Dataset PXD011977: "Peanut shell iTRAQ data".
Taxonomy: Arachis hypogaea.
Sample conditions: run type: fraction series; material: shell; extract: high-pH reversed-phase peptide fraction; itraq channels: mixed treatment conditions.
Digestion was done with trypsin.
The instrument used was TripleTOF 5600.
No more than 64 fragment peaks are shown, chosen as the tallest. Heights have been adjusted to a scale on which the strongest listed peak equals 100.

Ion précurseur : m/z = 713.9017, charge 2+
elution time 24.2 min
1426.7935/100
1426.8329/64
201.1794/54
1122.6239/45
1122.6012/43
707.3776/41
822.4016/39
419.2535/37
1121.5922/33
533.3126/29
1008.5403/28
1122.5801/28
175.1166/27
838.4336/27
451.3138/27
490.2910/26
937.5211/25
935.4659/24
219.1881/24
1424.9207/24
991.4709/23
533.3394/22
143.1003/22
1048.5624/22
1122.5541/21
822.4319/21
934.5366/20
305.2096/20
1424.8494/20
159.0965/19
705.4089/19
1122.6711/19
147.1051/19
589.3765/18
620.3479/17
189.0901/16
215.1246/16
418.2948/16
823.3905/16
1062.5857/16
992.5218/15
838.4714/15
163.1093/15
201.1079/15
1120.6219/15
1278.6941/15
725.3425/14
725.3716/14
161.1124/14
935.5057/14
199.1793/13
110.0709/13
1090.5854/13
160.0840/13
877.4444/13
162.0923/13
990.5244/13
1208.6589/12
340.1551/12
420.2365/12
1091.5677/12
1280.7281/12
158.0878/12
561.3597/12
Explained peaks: 1426.7935 prec, 419.2535 b1, 1008.5403 y10, 175.1166 y1, 838.4336 y8, 490.2910 b2, 937.5211 y9, 305.2096 tag ion, 725.3716 y7, 990.5244 y10-H2O, 561.3597 a3
Proposed sequence: [+304.2054]-NAVLTSFASGR - 0.90
Intensity explained: 23%
Observed mass: 1425.789 Da
Order not fixed by the main ion series: T5-G10